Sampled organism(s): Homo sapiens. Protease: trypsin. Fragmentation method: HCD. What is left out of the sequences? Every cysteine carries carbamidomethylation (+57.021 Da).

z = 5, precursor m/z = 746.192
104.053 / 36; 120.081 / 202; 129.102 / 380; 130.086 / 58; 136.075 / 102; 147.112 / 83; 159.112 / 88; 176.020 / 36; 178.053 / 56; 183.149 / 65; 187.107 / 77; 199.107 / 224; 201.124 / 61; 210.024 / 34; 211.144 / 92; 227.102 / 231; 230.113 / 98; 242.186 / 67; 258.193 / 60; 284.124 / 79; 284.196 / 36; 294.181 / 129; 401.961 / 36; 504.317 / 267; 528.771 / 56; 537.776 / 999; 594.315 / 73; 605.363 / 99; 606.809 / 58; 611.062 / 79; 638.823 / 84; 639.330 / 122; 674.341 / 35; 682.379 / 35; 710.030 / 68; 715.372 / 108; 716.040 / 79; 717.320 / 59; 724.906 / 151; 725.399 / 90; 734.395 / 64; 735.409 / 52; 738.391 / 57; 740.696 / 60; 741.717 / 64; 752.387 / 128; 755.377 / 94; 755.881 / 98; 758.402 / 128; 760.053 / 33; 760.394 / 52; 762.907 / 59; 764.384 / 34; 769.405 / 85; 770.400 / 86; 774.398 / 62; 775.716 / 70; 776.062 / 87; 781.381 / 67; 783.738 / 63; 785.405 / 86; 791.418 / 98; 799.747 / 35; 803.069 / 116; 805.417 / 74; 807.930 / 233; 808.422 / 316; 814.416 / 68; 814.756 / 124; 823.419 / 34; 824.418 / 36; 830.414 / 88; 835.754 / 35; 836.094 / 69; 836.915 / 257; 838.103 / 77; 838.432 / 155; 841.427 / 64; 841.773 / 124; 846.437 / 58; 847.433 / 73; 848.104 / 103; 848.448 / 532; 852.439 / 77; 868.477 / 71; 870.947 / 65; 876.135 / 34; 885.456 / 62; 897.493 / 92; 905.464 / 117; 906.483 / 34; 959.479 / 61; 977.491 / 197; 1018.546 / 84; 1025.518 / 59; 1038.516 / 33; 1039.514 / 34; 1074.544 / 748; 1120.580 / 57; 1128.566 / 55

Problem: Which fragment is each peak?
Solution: 104.053: imm. M | 120.081: imm. F | 129.102: y1-H2O | 130.086: y1-NH3 | 136.075: imm. Y | 147.112: y1 | 159.112: internal-VS-CO | 183.149: internal-LP-CO | 187.107: internal-VS | 199.107: internal-TP | 211.144: internal-LP | 227.102: internal-PE | 230.113: internal-QT | 242.186: internal-LK | 284.124: internal-PEG | 294.181: y2 | 504.317: y4 | 528.771: y10-H2O(2+) | 537.776: y10(2+) | 594.315: y11(2+) | 605.363: y5 | 752.387: b20(3+) | 755.377: b14(2+) | 755.881: b14(2+) isotope | 758.402: b8 | 774.398: y7-NH3 | 785.405: b21(3+) | 814.416: b22(3+) | 814.756: b22(3+) isotope | 836.915: b15(2+) | 847.433: b23(3+) | 848.448: y8 | 905.464: b9 | 906.483: y17-H2O(2+) | 959.479: y9-H2O | 977.491: y9 | 1018.546: b10 | 1074.544: y10

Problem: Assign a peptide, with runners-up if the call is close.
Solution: AALKTASDFITKM(ox)DYPKQTQVSVLPEGGETPLFK
Confidence in the match: 0.99

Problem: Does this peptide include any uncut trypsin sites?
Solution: The enzyme failed to cut after K4, K12 and K17, giving a count of 3.

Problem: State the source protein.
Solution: Gelsolin (GSN, P06396), residues 357 to 390.

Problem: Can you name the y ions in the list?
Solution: y1, y2, y4, y5, y8, y9, y10 and y11.